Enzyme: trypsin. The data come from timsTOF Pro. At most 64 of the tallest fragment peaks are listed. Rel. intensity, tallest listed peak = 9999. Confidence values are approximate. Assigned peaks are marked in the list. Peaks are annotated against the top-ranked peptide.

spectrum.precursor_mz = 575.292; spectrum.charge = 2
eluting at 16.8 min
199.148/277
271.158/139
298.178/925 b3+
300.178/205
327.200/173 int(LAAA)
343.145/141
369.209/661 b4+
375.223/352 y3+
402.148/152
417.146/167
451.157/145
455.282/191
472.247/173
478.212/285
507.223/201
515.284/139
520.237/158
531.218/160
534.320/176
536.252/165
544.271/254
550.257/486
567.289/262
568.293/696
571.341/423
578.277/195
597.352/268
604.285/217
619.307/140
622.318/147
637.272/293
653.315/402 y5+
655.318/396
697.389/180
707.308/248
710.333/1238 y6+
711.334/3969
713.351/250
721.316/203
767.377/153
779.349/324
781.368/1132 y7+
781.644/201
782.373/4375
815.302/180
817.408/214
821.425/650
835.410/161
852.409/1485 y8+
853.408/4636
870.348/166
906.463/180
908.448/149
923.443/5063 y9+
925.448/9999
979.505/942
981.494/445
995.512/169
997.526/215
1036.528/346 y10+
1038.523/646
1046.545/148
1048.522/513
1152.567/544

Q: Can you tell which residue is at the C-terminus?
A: The residue is lysine (K).

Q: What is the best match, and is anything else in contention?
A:
1. (+42.01)-ALAAAGYDVEK, probable, 85%